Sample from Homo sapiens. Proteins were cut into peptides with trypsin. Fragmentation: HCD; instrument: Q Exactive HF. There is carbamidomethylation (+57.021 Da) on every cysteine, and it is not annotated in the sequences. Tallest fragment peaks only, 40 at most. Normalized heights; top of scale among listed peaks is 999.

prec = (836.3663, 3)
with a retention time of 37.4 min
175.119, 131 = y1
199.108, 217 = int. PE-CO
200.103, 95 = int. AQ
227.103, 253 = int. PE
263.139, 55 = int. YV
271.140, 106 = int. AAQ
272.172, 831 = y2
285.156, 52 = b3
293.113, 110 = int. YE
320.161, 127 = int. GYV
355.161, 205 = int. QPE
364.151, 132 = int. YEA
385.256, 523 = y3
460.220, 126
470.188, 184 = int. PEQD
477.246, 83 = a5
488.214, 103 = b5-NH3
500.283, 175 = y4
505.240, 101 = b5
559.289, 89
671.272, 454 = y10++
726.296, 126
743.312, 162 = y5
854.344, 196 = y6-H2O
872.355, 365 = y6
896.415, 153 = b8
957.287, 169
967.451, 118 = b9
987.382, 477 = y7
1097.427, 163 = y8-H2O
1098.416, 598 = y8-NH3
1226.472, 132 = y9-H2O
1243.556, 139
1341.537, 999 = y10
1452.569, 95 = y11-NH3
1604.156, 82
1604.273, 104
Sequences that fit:
  VGQGYVYEAAQPEQDEY[Phospho]DIPR [99%]
Modifications: phosphorylation on Y17
Calculated monoisotopic mass: 2506.0690 Da
Explained intensity: 90%
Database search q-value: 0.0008
Source protein: Breast cancer anti-estrogen resistance protein 1 (BCAR1, P56945)
Taxon: Homo sapiens
Order taken from the database: V1-Q3, G4-Y5, V6-E8, A10-Q11, P12-Q14